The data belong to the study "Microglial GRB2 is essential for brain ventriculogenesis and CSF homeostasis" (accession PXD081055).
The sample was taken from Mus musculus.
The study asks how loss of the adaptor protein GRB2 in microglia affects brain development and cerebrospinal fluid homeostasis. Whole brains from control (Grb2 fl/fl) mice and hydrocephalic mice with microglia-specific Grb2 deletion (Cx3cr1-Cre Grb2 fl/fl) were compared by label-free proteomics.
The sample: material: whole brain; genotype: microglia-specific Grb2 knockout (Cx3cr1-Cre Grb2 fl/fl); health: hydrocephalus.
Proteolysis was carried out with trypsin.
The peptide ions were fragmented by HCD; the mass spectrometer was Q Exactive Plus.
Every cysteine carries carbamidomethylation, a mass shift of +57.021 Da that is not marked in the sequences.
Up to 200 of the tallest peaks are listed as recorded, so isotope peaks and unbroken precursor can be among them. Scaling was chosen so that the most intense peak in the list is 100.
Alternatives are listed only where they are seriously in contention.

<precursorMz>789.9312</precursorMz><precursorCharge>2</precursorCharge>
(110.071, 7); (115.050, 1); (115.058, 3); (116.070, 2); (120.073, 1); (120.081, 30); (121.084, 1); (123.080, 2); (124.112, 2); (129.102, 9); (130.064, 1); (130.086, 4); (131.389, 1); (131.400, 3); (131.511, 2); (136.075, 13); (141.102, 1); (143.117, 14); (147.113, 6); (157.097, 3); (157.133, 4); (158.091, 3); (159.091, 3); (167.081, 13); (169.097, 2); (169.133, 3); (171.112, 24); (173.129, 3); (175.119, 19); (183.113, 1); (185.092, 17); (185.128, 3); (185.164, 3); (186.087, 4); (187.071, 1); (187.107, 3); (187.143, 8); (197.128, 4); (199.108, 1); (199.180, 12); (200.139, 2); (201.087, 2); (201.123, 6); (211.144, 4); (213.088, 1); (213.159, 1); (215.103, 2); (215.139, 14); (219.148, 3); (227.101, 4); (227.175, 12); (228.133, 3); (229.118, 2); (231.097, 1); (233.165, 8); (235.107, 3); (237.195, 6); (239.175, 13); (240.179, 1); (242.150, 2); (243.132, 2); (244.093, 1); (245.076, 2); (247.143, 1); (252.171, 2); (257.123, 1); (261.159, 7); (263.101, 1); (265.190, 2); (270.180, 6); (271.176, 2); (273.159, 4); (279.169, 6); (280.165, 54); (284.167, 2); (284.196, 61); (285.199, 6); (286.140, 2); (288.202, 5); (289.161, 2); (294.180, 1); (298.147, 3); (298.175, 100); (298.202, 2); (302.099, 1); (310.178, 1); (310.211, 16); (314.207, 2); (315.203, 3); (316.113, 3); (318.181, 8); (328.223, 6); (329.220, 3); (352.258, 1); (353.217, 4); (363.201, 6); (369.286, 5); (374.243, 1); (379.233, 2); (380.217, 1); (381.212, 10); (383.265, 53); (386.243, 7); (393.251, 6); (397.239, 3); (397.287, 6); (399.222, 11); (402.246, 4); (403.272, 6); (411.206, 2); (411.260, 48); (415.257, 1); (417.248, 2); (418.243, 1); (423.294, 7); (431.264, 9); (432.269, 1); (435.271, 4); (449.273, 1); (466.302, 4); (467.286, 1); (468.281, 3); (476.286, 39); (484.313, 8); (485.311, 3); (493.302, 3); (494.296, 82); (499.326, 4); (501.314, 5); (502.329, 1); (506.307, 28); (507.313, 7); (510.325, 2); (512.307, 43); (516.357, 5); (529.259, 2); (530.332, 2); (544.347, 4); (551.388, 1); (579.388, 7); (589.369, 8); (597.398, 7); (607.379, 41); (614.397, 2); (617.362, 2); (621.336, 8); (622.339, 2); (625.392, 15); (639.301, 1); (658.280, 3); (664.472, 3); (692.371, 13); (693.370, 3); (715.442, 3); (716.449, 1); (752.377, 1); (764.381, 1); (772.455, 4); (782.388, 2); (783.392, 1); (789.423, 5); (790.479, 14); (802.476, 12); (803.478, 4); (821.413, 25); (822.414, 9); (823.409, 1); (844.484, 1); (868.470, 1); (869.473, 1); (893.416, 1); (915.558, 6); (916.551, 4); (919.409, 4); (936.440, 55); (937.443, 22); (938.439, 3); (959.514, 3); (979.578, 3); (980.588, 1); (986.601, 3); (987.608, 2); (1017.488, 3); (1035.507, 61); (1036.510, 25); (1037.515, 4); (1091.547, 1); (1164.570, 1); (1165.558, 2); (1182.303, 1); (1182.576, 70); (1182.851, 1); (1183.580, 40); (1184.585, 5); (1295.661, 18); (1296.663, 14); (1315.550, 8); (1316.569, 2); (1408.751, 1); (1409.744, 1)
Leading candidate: GLLLFVDEADAFLR
Posterior probability: 99%
Modified residues: none
Theoretical neutral mass: 1577.8453 Da
Error: +1.6 ppm
Bond coverage: 12 of 13
Residues the ladder does not order: G1-L2
Annotation:
mz,ion
120.081,imm. F
121.084,imm. F iso1
143.117,a2
158.091,y1-NH3
171.112,b2
175.119,y1
271.176,y2-NH3
284.196,b3
285.199,b3 iso1
288.202,y2
316.113,int DEA
374.243,int LLF
411.206,y7++
418.243,y3-NH3
435.271,y3
506.307,y4
507.313,y4 iso1
516.357,a5
544.347,b5
621.336,y5
622.339,y5 iso1
692.371,y6
693.370,y6 iso1
821.413,y7
822.414,y7 iso1
919.409,y8-NH3
936.440,y8
937.443,y8 iso1
938.439,y8 iso2
1017.488,y9-H2O
1035.507,y9
1036.510,y9 iso1
1037.515,y9 iso2
1164.570,y10-H2O
1165.558,y10-NH3
1182.576,y10
1183.580,y10 iso1
1184.585,y10 iso2
1295.661,y11
1296.663,y11 iso1
1408.751,y12
1409.744,y12 iso1